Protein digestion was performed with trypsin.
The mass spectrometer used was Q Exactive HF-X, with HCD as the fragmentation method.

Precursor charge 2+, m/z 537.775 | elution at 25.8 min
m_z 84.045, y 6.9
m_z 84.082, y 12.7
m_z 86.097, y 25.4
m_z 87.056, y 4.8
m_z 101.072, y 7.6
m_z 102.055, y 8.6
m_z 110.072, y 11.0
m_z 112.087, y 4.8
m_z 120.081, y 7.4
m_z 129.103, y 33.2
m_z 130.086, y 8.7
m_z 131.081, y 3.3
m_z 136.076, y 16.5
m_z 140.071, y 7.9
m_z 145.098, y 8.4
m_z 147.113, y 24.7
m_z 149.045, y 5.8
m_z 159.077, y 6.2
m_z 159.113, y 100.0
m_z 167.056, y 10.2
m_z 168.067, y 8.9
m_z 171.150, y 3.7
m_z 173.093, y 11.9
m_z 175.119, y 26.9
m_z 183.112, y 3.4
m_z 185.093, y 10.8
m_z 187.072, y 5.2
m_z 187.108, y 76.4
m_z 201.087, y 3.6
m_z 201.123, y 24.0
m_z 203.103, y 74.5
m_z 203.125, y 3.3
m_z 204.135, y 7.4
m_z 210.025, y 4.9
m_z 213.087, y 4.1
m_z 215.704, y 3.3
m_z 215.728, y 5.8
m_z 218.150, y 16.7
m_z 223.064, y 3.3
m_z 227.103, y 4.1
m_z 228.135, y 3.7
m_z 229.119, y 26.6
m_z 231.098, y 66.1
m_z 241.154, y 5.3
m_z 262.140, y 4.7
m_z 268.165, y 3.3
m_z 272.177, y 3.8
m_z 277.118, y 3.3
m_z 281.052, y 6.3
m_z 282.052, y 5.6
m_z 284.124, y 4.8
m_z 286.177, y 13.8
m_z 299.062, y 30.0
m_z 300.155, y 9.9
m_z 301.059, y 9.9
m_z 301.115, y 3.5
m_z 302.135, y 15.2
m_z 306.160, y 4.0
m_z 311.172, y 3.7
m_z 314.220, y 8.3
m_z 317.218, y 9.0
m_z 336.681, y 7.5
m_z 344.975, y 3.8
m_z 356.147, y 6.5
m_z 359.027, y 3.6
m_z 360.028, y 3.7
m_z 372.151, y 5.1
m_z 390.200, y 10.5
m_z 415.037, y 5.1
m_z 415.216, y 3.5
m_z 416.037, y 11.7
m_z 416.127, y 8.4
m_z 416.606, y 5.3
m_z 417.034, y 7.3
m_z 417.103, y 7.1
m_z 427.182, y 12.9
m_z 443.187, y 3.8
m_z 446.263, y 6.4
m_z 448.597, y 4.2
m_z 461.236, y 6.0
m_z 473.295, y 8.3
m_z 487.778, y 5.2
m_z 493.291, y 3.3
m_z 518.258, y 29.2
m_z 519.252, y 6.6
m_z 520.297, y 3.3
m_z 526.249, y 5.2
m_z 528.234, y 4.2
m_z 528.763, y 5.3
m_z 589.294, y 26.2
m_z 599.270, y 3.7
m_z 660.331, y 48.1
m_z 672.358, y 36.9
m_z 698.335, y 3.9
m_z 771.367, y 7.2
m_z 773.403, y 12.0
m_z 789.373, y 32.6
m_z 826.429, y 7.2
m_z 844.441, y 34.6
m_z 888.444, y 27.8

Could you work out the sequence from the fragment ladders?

For the precursor at m/z 537.775 in charge state 2+, the neutral mass is 1073.535 Da.

Take water plus a proton (19.018) as the start and read the y series from the C-terminus:
y1 147.113: +128.095 = K
y2 218.150: +71.037 = A
y4 390.200: +172.050 = tentatively D + G, order unknown
y5 461.236: +71.036 = A
y6 518.258: +57.022 = G
y7 589.294: +71.036 = A
y8 660.331: +71.037 = A
y9 789.373: +129.042 = perhaps E
y10 888.444: +99.071 = V
Whole peptide (MH+) minus the last y ion: 186.10 = tentatively W, or S + V, order unknown

For the b series, read from the N-terminus and start from a proton (1.007):
b2 187.108: +186.101 = tentatively S + V, order unknown
b3 286.177: +99.069 = V
b4 415.216: +129.039 = perhaps E

These steps get as far as <186.101>V<129.039>AAGA<172.050>AK, leaving the gaps open.

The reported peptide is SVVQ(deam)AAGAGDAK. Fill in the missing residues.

186.101 = SV (calculated 186.100)
129.039 = Q(deam) (calculated 129.043)
172.050 = GD (calculated 172.048)
Calculated mass 1073.535 Da; observed 1073.535 Da.

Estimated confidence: 99%
Peak annotations: 84.082 imm. K-NH3, 129.103 y1-H2O, 130.086 y1-NH3, 147.113 y1, 159.113 a2, 187.108 b2, 201.123 y2-NH3, 218.150 y2, 268.165 b3-H2O, 286.177 b3, 300.155 internal VQ(deam)A, 301.115 internal GAGD, 390.200 y4, 415.216 b4, 461.236 y5, 518.258 y6, 589.294 y7, 660.331 y8, 771.367 y9-H2O, 789.373 y9, 888.444 y10